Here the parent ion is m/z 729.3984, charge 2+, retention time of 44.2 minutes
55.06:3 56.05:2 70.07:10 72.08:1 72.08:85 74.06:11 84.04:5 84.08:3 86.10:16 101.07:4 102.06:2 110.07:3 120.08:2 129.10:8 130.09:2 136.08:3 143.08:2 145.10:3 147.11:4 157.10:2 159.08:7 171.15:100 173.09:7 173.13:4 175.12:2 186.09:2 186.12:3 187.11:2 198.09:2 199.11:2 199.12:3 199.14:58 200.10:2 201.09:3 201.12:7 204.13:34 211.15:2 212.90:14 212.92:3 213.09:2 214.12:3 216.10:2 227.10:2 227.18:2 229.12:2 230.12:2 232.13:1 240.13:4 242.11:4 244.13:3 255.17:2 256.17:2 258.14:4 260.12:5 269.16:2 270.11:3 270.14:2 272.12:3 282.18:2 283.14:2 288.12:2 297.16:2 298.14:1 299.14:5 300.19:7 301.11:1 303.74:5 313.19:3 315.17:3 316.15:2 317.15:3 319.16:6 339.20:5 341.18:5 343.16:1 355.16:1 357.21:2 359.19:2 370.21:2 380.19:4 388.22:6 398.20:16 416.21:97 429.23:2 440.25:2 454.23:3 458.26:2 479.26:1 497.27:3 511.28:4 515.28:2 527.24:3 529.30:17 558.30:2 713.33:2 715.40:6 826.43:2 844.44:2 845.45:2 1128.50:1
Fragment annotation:
70.07  imm. P
72.08  imm. V
74.06  imm. T
84.04  imm. E-H2O
84.08  imm. K-NH3
86.10  imm. L/I
102.06  imm. E
129.10  y1-H2O
130.09  y1-NH3
147.11  y1
157.10  internal GV
159.08  internal TG
171.15  a2
173.13  internal VT-CO
186.12  y2-H2O
187.11  y2-NH3
198.09  internal GTG-H2O
199.14  b2
201.12  internal VT
204.13  y2
211.15  internal LP
213.09  internal PD
216.10  internal GTG
229.12  internal VE
240.13  internal VTG-H2O
242.11  internal TGT-H2O
258.14  internal VTG
260.12  internal TGT
270.11  internal PDG
282.18  b3-H2O
298.14  internal VES-H2O
300.19  b3
315.17  internal GTGV
316.15  internal VES
317.15  internal TGTG
319.16  y3
339.20  b4-H2O
357.21  b4
359.19  internal VTGT
398.20  y4-H2O
416.21  y4
429.23  internal ESVL
440.25  b5-H2O
458.26  b5
497.27  b6-H2O
511.28  y5-H2O
515.28  b6
529.30  y5
715.40  y7
826.43  y8-H2O
844.44  y8
Candidate: VVTGTGVESVLPDGK 99%
Elemental formula: C63H108N16O23
Calculated monoisotopic mass: 1456.7773 Da
Matched intensity: 81%
Bond coverage: 12 of 14
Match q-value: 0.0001
Neutral mass: 1456.782 Da
Residues whose order the peaks leave open: S9-V10

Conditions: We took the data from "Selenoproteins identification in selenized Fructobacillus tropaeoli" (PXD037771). Organism: Fructobacillus tropaeoli. Protease used: trypsin. Mass spectrometer: Q Exactive HF. Fragmentation method: HCD.